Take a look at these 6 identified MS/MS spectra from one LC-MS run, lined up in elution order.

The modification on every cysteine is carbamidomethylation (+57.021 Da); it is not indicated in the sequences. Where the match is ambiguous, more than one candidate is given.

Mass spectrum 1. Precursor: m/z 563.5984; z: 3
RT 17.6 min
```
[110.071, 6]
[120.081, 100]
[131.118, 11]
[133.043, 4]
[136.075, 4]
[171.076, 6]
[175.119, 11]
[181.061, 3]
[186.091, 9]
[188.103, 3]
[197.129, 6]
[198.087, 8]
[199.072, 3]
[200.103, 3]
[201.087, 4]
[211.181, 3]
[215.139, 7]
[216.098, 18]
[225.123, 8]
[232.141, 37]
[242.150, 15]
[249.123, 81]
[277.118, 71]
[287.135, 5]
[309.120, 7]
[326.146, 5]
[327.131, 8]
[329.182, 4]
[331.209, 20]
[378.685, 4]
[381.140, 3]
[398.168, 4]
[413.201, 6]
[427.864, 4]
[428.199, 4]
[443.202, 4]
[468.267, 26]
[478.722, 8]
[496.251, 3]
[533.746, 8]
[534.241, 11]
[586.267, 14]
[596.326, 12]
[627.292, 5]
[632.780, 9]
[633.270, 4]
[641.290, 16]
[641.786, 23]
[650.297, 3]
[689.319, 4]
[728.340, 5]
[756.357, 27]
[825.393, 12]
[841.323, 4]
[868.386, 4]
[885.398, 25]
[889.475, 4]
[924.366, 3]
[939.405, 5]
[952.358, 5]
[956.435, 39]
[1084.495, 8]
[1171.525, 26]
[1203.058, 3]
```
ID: FEIQSQAECQHVGR
ID confidence: confident, 99%
Alternative assignments: none found
Matched intensity: 80%
Cleavages seen: 12 of 13
Measured neutral mass: 1687.773 Da
Order not shown by the fragments: F1-E2
Peak labels: 110.071 [Imm-H], 120.081 [Imm-F], 133.043 [Imm-C(cam)], 175.119 [y1], 188.103 [int QS-CO], 198.087 [int QS-H2O], 200.103 [int QA], 201.087 [int AE], 216.098 [int QS], 232.141 [y2], 242.150 [int IQ], 249.123 [a2], 277.118 [b2], 287.135 [int SQA], 329.182 [int IQS], 331.209 [y3], 378.685 [y6^2], 443.202 [y7^2], 468.267 [y4], 478.722 [y8^2], 533.746 [y9-H2O^2], 534.241 [y9-NH3^2], 586.267 [y10^2], 596.326 [y5], 641.290 [y11-H2O^2], 641.786 [y11-NH3^2], 650.297 [y11^2], 756.357 [y6], 885.398 [y7], 939.405 [y8-NH3], 956.435 [y8], 1084.495 [y9], 1171.525 [y10]

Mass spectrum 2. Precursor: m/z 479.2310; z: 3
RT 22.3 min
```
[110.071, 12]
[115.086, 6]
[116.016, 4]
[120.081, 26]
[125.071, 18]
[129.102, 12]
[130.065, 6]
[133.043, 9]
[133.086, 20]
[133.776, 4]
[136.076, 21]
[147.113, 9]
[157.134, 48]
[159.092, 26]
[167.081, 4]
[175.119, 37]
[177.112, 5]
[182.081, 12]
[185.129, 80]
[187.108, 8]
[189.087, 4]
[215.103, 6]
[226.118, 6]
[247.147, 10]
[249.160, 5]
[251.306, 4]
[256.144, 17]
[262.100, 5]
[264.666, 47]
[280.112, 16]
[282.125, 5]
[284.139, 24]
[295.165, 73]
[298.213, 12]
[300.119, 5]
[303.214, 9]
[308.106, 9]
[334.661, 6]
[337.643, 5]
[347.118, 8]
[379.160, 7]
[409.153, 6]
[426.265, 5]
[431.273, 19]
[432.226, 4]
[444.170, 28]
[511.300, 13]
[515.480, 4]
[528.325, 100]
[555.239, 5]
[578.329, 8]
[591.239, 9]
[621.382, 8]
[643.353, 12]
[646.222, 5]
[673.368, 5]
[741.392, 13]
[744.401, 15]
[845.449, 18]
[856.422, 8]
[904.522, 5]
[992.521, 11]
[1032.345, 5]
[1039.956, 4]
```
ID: PWCFTTDPQKR
ID confidence: probable, 90%
Alternative assignments: none found
Matched intensity: 48%
Cleavages seen: 9 of 10
Measured neutral mass: 1434.671 Da
Order not shown by the fragments: P1-W2
Peak labels: 120.081 [Imm-F], 133.043 [Imm-C(cam)], 159.092 [Imm-W], 175.119 [y1], 226.118 [int PQ], 256.144 [a2], 264.666 [y4^2], 280.112 [int CF-CO], 284.139 [b2], 303.214 [y2], 308.106 [int CF], 347.118 [int WC], 409.153 [int CFT], 431.273 [y3], 444.170 [b3], 511.300 [y4-NH3], 528.325 [y4], 591.239 [b4], 643.353 [y5], 744.401 [y6], 845.449 [y7], 992.521 [y8]

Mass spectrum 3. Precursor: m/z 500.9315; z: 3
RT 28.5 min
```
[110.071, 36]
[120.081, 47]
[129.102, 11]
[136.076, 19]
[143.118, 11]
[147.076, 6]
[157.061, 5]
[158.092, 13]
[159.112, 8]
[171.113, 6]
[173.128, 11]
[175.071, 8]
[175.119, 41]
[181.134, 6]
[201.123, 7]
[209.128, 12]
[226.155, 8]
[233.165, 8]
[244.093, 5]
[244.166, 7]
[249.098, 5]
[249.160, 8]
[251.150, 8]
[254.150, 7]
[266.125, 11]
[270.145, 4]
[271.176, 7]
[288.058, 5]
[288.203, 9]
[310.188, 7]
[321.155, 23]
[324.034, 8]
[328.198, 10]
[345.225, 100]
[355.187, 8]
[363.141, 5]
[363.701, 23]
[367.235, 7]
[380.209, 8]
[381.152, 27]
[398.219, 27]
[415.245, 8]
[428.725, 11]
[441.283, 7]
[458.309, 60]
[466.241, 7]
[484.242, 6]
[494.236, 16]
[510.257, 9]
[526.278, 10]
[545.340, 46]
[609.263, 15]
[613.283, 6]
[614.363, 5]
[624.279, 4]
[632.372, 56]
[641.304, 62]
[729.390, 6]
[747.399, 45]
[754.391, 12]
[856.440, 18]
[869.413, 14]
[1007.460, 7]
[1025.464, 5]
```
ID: FLHQDIDSSLGIR
ID confidence: confident, 99%
Alternative assignments: none found
Matched intensity: 76%
Cleavages seen: 10 of 12
Measured neutral mass: 1499.773 Da
Order not shown by the fragments: F1-H3
Peak labels: 110.071 [Imm-H], 120.081 [Imm-F], 143.118 [int LG-CO], 147.076 [int SS-CO], 157.061 [int SS-H2O], 158.092 [y1-NH3], 171.113 [int LG], 173.128 [int SL-CO], 175.071 [int SS], 175.119 [y1], 201.123 [int SL], 233.165 [a2], 244.093 [int QD], 251.150 [int LH], 266.125 [int HQ], 271.176 [y2-NH3], 288.203 [y2], 321.155 [b5^2], 328.198 [y3-NH3], 345.225 [y3], 380.209 [b3-H2O], 381.152 [int HQD], 398.219 [b3], 441.283 [y4-NH3], 458.309 [y4], 494.236 [int LHQD], 526.278 [b4], 545.340 [y5], 614.363 [y6-H2O], 624.279 [b5-NH3], 632.372 [y6], 641.304 [b5], 729.390 [y7-H2O], 747.399 [y7], 754.391 [b6], 869.413 [b7], 1025.464 [b9-H2O]

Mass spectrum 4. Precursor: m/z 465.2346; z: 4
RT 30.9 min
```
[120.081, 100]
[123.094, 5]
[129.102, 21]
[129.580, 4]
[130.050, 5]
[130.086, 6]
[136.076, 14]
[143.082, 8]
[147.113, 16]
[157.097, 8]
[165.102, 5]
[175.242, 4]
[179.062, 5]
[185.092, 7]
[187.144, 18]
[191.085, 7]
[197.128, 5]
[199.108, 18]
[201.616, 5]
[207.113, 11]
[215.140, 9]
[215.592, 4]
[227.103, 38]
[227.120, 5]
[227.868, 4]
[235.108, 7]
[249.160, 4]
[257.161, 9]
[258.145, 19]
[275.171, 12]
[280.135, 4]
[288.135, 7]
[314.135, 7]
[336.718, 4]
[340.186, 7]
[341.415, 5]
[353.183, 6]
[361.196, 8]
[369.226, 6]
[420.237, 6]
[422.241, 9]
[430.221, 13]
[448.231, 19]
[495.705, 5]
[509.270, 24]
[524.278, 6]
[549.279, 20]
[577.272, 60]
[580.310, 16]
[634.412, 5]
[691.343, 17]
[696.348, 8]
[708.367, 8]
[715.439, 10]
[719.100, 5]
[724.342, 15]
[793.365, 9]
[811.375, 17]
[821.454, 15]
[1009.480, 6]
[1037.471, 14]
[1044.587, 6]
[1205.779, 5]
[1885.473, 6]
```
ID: RFGSEFSPELQASFQK
ID confidence: confident, 99%
Alternative assignments: none found
Matched intensity: 76%
Cleavages seen: 12 of 15
Measured neutral mass: 1856.909 Da
Order not shown by the fragments: R1-G3, P8-E9
Peak labels: 120.081 [Imm-F], 129.102 [y1-H2O], 130.086 [y1-NH3], 147.113 [y1], 157.097 [int SP-CO], 185.092 [int SP], 199.108 [int PE-CO], 207.113 [int FS-CO], 227.103 [int PE], 235.108 [int FS], 257.161 [y2-H2O], 258.145 [y2-NH3], 275.171 [y2], 280.135 [b5-H2O^2], 314.135 [int SPE], 340.186 [int PEL], 361.196 [b3], 420.237 [a4], 422.241 [y3], 430.221 [b4-H2O], 448.231 [b4], 509.270 [y4], 524.278 [y9^2], 549.279 [a5], 577.272 [b5], 580.310 [y5], 691.343 [y6-NH3], 696.348 [a6], 708.367 [y6], 724.342 [b6], 793.365 [b7-H2O], 811.375 [b7], 821.454 [y7], 1009.480 [a9], 1037.471 [b9]

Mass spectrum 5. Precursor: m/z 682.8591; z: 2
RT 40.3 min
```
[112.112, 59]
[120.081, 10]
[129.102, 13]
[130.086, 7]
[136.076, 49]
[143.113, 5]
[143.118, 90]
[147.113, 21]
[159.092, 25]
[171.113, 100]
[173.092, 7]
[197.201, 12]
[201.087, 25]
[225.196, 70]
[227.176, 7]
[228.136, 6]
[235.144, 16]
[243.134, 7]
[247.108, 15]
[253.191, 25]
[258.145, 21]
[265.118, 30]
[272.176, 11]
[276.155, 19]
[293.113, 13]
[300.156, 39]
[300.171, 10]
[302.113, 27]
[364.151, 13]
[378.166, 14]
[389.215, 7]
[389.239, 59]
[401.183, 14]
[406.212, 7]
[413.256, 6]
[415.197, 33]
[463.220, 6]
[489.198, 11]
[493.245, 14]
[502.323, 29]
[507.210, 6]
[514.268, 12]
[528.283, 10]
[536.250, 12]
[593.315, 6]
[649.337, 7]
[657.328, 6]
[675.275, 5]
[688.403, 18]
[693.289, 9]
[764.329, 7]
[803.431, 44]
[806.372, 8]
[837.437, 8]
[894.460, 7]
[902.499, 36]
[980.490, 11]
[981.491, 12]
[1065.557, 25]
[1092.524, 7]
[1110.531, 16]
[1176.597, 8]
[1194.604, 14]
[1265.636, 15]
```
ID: VAEYVDWILEK
ID confidence: confident, 99%
Alternative assignments: none found
Matched intensity: 70%
Cleavages seen: 10 of 10
Measured neutral mass: 1363.704 Da
Order not shown by the fragments: none
Peak labels: 129.102 [y1-H2O], 130.086 [y1-NH3], 136.076 [Imm-Y], 143.118 [a2], 147.113 [y1], 159.092 [Imm-W], 171.113 [b2], 173.092 [int AE-CO], 201.087 [int AE], 227.176 [int IL], 243.134 [int LE], 258.145 [y2-H2O], 265.118 [int EY-CO], 272.176 [int WI-CO], 276.155 [y2], 293.113 [int EY], 300.156 [b3], 300.171 [int WI], 302.113 [int DW], 364.151 [int AEY], 378.166 [int YVD], 389.239 [y3], 401.183 [int VDW], 413.256 [int WIL], 415.197 [int DWI], 463.220 [b4], 502.323 [y4], 507.210 [int EYVD], 514.268 [int VDWI], 528.283 [int DWIL], 688.403 [y5], 803.431 [y6], 902.499 [y7], 1065.557 [y8], 1176.597 [y9-H2O], 1194.604 [y9], 1265.636 [y10]

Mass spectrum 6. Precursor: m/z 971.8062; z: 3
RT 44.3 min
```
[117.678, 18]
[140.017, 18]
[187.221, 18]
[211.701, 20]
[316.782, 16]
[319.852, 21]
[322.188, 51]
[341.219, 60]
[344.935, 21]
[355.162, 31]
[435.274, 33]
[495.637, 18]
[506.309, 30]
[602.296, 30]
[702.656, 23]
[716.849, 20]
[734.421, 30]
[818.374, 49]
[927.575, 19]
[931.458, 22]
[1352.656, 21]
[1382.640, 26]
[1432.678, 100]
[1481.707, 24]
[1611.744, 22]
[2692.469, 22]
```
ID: AIHIALDCCGLTGVPEQFLTDTCPPK
ID confidence: probable, 90%
Alternative assignments: none found
Matched intensity: 60%
Cleavages seen: 9 of 25
Measured neutral mass: 2912.397 Da
Order not shown by the fragments: A1-H3, L6-D7, C8-V14, P15-F18, T20-D21, T22-C23, P24-K26
Peak labels: 322.188 [b3], 341.219 [y3], 355.162 [int PEQ], 435.274 [b4], 506.309 [b5], 602.296 [y5], 716.849 [y12^2], 734.421 [b7], 818.374 [y7], 931.458 [y8], 1432.678 [y12]

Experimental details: The protease here was trypsin. Recorded on Q Exactive.